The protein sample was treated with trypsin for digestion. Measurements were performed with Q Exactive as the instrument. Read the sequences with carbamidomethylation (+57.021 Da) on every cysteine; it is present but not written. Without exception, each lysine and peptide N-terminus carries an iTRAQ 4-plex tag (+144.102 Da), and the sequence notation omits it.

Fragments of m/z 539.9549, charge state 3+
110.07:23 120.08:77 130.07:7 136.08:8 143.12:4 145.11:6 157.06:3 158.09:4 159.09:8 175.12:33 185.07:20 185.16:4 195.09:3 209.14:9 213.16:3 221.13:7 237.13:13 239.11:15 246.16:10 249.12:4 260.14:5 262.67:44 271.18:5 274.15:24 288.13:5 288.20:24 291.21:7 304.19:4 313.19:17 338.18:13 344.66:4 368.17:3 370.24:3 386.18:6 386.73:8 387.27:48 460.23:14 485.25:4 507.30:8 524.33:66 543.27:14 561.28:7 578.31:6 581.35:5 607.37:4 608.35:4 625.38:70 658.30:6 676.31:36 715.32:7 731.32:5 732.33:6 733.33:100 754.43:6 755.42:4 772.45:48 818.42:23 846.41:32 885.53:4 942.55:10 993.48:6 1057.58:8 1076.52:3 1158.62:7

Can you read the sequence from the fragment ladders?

Precursor neutral mass is 1616.843 Da (m/z 539.9549, charge state 3+).

Reading the y ions from the C-terminus, with water plus a proton (19.018) as the start:
y1 175.12: +156.10 = R
y2 288.20: +113.08 = L/I
y3 387.27: +99.07 = V
y4 524.33: +137.06 = H
y5 625.38: +101.05 = T
y6 772.45: +147.07 = F
y7 885.53: +113.08 = L/I
y8 942.55: +57.02 = G
y9 1057.58: +115.03 = D
y10 1158.62: +101.04 = T
Remainder from the last y ion to MH+: 459.23 = possibly E + W, after taking off the terminal +144.10

b series read N-terminus first; origin at a proton (1.007):
b1 274.15: +273.14 = E with the terminal +144.10
b2 460.23: +186.08 = W
b3 561.28: +101.05 = T
b4 676.31: +115.03 = D
b5 733.33: +57.02 = G
b6 846.41: +113.08 = L/I
b7 993.48: +147.07 = F

We match the spectrum to EWTDGLFTHVLR, calculated mass 1616.843 Da. Note that the steps do not separate L from I.

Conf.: 99%
Fragment matches: 110.07 -> Imm-H; 120.08 -> Imm-F; 145.11 -> whole tag; 158.09 -> y1-NH3; 159.09 -> Imm-W; 175.12 -> y1; 185.16 -> internal-VL-CO; 209.14 -> internal-HV-CO; 213.16 -> internal-VL; 221.13 -> internal-FT-CO; 237.13 -> internal-HV; 239.11 -> internal-TH; 246.16 -> a1; 249.12 -> internal-FT; 260.14 -> internal-WT-CO; 262.67 -> y4++; 271.18 -> y2-NH3; 274.15 -> b1; 288.13 -> internal-WT; 288.20 -> y2; 304.19 -> y5-H2O++; 313.19 -> y5++; 338.18 -> internal-THV; 368.17 -> internal-FTH-H2O; 370.24 -> y3-NH3; 386.18 -> internal-FTH; 386.73 -> y6++; 387.27 -> y3; 460.23 -> b2; 485.25 -> internal-FTHV; 507.30 -> y4-NH3; 524.33 -> y4; 543.27 -> b3-H2O; 561.28 -> b3; 607.37 -> y5-H2O; 608.35 -> y5-NH3; 625.38 -> y5; 658.30 -> b4-H2O; 676.31 -> b4; 715.32 -> b5-H2O; 733.33 -> b5; 754.43 -> y6-H2O; 755.42 -> y6-NH3; 772.45 -> y6; 818.42 -> a6; 846.41 -> b6; 885.53 -> y7; 942.55 -> y8; 993.48 -> b7; 1057.58 -> y9; 1076.52 -> b8-H2O; 1158.62 -> y10